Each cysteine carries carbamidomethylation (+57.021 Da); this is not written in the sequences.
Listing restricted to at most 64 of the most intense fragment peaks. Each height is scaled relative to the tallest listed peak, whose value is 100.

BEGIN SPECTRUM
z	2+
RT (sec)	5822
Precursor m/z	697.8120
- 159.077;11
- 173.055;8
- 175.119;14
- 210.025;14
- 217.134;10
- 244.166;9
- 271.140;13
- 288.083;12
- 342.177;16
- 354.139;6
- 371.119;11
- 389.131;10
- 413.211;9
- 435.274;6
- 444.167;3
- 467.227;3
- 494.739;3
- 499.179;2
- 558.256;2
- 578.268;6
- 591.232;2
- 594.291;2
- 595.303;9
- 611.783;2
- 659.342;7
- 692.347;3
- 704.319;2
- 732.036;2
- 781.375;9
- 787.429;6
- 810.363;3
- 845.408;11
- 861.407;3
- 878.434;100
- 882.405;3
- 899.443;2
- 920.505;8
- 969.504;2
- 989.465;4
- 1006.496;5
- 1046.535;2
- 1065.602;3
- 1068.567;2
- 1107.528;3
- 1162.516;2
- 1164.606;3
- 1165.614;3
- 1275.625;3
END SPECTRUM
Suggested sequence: DGDTQPWCFIR 99%
Calculated mass: 1393.6085 Da | Precursor error: +0.7 ppm | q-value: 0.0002 | Organism: Salmo salar | Measured neutral mass: 1393.609 Da | Termini: one end was not made by the enzyme | Order not shown by the fragments: D1-G2, F9-I10
Peaks accounted for:
y1: 175.119
y3: 435.274
y4: 595.303
y5: 781.375
y6: 878.434
y7: 1006.496
y8: 1107.528
y9++: 611.783
b2: 173.055
b3: 288.083
b4: 389.131
y4-NH3: 578.268
y6-NH3: 861.407
y7-NH3: 989.465
b4-H2O: 371.119
b5-H2O: 499.179
internal-PWC: 444.167
internal-PWCFI: 704.319

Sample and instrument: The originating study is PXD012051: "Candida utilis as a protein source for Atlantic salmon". The sample was prepared from Salmo salar. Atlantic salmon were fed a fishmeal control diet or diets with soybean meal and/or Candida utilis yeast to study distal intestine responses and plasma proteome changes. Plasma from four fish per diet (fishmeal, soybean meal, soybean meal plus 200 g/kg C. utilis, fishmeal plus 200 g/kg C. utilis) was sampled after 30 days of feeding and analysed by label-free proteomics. The protease used was trypsin. MS used: Q Exactive.